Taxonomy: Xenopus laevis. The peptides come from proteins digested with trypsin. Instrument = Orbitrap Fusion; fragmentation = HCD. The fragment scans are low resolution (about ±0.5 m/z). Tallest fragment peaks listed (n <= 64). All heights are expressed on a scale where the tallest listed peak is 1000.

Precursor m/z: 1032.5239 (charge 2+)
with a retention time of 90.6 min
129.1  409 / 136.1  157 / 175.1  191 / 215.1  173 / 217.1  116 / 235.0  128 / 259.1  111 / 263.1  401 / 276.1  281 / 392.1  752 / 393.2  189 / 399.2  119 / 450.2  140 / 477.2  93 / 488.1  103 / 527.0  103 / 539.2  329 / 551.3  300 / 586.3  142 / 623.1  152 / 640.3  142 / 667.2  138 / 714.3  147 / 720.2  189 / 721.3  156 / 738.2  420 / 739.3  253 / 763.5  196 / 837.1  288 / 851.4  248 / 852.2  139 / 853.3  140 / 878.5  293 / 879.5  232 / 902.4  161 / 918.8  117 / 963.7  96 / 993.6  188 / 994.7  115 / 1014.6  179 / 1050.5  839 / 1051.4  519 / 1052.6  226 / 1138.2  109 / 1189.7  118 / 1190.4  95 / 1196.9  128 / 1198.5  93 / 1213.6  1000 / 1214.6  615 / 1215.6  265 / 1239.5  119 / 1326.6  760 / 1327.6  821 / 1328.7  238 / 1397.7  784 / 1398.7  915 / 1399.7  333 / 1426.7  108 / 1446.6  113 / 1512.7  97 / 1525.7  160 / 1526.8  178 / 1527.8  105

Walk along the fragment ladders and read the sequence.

At charge 2+, a precursor m/z of 1032.5239 gives a neutral mass of 2063.033 Da.

The y-ion series, read from the C-terminus, with a start of 19.018 (water plus a proton):
y1 175.1: +156.1 = R
y3 393.2: +218.1 = tentatively A + F, or A + M(+15.99), or C + D, or M + S, order unknown
y4 450.2: +57.0 = G
y5 551.3: +101.1 = T
y ion 878.5: +327.2 = an unassigned stretch
y ion 993.6: +115.1 = D
y ion 1050.5: +56.9 = G
y ion 1213.6: +163.1 = Y
y ion 1326.6: +113.0 = L/I
y ion 1397.7: +71.1 = A
y ion 1525.7: +128.0 = K/Q
Between the last y ion and the whole peptide (MH+): 538.3 = an unassigned stretch

b series (read from the N-terminus; start 1.007, a proton):
b2 263.1: +262.1 = tentatively D + F, or D + M(+15.99), or M + M, or V + Y, order unknown
b3 392.1: +129.0 = E
b4 539.2: +147.1 = F
b5 667.2: +128.0 = K/Q
b6 738.2: +71.0 = A
b7 851.4: +113.2 = L/I
b8 1014.6: +163.2 = Y

That gives [gap 262.1]EF(K/Q)ALYGD[gap 327.2]TG[gap 218.1]R; these steps do not settle the rest. L stands for leucine or isoleucine, which have the same mass.

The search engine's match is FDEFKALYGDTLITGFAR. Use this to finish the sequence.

Gap 262.1 -> FD (262.095)
Gap 327.2 -> TLI (327.216)
Gap 218.1 -> FA (218.106)
Its calculated mass is 2063.036 Da, and the precursor gives 2063.033.

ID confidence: 0.99
Labelled peaks: immonium Y at 136.1 | y(1) at 175.1 | a(2) at 235.0 | b(2) at 263.1 | b(3) at 392.1 | y(3) at 393.2 | y(4) at 450.2 | b(4) at 539.2 | y(5) at 551.3 | b(5) at 667.2 | b(6)-18 at 720.2 | b(6) at 738.2 | b(6) isotope at 739.3 | y(14)(2+) at 763.5 | y(15)(2+) at 837.1 | b(7) at 851.4 | b(7) isotope at 852.2 | y(8) at 878.5 | y(9) at 993.6 | y(9) isotope at 994.7 | b(8) at 1014.6 | y(10) at 1050.5 | y(10) isotope at 1051.4 | y(11) at 1213.6 | y(11) isotope at 1214.6 | y(12) at 1326.6 | y(13) at 1397.7 | y(14) at 1525.7 | y(14) isotope at 1526.8